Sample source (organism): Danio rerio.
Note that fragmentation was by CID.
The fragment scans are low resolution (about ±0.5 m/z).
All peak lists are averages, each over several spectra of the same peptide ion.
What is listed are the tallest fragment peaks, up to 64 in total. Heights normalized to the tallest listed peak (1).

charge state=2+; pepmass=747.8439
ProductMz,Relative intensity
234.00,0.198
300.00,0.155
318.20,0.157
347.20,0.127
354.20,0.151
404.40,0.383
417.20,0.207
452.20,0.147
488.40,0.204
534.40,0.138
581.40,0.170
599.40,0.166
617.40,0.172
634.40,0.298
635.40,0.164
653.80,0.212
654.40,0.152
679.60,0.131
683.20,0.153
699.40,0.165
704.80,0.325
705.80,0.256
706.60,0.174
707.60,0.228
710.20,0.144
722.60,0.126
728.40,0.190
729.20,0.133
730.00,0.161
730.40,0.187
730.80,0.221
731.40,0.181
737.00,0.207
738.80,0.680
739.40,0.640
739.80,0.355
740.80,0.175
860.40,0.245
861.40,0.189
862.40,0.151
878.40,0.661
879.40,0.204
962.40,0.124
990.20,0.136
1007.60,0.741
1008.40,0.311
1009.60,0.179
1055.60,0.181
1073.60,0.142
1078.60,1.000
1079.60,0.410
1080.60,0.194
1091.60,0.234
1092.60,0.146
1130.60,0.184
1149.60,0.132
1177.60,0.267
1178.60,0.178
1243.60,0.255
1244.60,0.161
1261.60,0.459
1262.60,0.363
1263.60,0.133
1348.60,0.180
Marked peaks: 234.00 is y2 +SK, 347.20 is y3 +L, 404.40 is y4 +G, 634.40 is y6 +TE, 878.40 is y8 +ED, 1007.60 is y9 +E, 1078.60 is y10 +A, 1177.60 is y11 +V, 653.80 is y12++ +E, 704.80 is y13++ +T, 318.20 is b3 +STE, 417.20 is b4 +V, 488.40 is b5 +A, 617.40 is b6 +E, 962.40 is b9 +EDT, 1091.60 is b10 +E, 1261.60 is b12 +GL, 1348.60 is b13 +S, 860.40 is y8-H2O, 599.40 is b6-H2O, 728.40 is b7-H2O, 1073.60 is b10-H2O, 1130.60 is b11-H2O, 1243.60 is b12-H2O, 738.80 is precursor-H2O++, 635.40 is y6 isotope, 879.40 is y8 isotope, 1008.40 is y9 isotope, 1079.60 is y10 isotope, 1092.60 is b10 isotope, 1178.60 is y11 isotope, 1244.60 is b12-H2O isotope, 1262.60 is b12 isotope
Candidate: STEVAEEDTEGLSK
ID confidence: 99%
Bond coverage: 12 of 13